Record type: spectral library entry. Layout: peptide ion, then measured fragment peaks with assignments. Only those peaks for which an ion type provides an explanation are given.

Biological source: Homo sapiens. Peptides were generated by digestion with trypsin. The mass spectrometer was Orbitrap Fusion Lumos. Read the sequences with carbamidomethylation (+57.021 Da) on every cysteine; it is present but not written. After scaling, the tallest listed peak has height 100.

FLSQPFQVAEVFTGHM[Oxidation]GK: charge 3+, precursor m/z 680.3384
233.164   100 [a2],
261.159   40 [b2],
351.168   10 [y3],
373.186   54 [internal-QPF],
472.256   18 [internal-PFQV],
476.249   7 [b4],
545.249   15 [y5],
582.302   13 [y6-CH4SO],
646.299   21 [y6],
672.340   10 [internal-PFQVAE],
729.371   17 [y7-CH4SO],
750.384   9 [y14-CH4SO^2],
782.384   41 [y14^2],
793.366   36 [y7],
848.433   7 [b7],
889.934   7 [y16^2],
892.436   24 [y8],
1021.476   17 [y9],
1028.514   19 [y10-CH4SO],
1092.514   44 [y10],
1127.582   12 [y11-CH4SO],
1191.579   26 [y11],
1255.638   6 [y12-CH4SO],
1319.649   12 [y12],
1563.744   10 [y14]
Probability correct: 99%